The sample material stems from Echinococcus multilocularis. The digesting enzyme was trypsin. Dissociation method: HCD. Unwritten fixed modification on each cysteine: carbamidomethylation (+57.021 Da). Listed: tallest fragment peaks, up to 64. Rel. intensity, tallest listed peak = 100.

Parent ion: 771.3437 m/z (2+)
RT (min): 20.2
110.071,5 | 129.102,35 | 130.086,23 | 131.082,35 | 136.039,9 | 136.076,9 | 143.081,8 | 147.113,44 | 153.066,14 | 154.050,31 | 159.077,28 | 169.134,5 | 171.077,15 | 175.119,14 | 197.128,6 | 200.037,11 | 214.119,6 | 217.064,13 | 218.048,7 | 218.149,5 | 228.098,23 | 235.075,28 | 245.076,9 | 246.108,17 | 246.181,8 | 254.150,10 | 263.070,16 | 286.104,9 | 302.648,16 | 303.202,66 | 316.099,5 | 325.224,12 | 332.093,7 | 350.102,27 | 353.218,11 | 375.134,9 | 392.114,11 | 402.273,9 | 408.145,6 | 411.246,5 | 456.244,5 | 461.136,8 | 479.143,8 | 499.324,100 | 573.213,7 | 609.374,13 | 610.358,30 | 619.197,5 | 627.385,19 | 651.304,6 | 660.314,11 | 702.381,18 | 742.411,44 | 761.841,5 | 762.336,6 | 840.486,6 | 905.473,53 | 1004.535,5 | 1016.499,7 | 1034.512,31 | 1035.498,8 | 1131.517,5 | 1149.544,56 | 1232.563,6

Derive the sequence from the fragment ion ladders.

Precursor record: m/z 771.3437 | charge 2+ | neutral mass 1540.673 Da.

Reading the y ions from the C-terminus, with water plus a proton (19.018) as the start:
y1 147.113: +128.095 = K
y2 246.181: +99.068 = V
y3 303.202: +57.021 = G
y4 402.273: +99.071 = V
y5 499.324: +97.051 = P
y6 627.385: +128.061 = Q
y7 742.411: +115.026 = D
y8 905.473: +163.062 = Y
y9 1034.512: +129.039 = E
y10 1149.544: +115.032 = D
Final y -> MH+: 392.14 = residues not identified by this step

b series, reading in from the N-terminus, initial value a proton (1.007):
b2 159.077: +158.070 = possibly A + S, or G + T (order not shown)
b3 246.108: +87.031 = S

Between the cleavages of b 246.108 and y 1149.544, by the precursor mass: 147.04 = M(+15.99)

So far the sequence reads (158.070 Da)SM(+15.99)DEYDQPVGVK, with masses in place of the unread parts.

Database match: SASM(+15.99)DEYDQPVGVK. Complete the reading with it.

158.070 Da is SA, whose residues add up to 158.069.
The whole peptide comes to 1540.672 Da, against 1540.673 measured.

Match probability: 99%
Fragment matches: y1 (147.11), y2 (246.18), y3 (303.20), y4 (402.27), y5 (499.32), y6 (627.39), y7 (742.41), y8 (905.47), y9 (1034.51), y10 (1149.54), b2 (159.08), b3 (246.11), y1-H2O (129.10), y1-NH3 (130.09), y6-NH3 (610.36), y9-H2O (1016.50), b3-H2O (228.10), b4-H2O (375.13), b6-CH4SO (573.21), b6-H2O (619.20), a2 (131.08), precursor-H2O 2+ (762.34), internal-PV-CO (169.13), internal-PV (197.13), internal-SM(+15.99)-H2O (217.06), internal-SM(+15.99) (235.08), internal-DE (245.08), internal-PVG (254.15), internal-M(+15.99)D (263.07), internal-SM(+15.99)D-H2O (332.09), internal-SM(+15.99)D (350.10), internal-PVGV (353.22), internal-M(+15.99)DE (392.11), internal-SM(+15.99)DE (479.14), imm(Y) (136.08)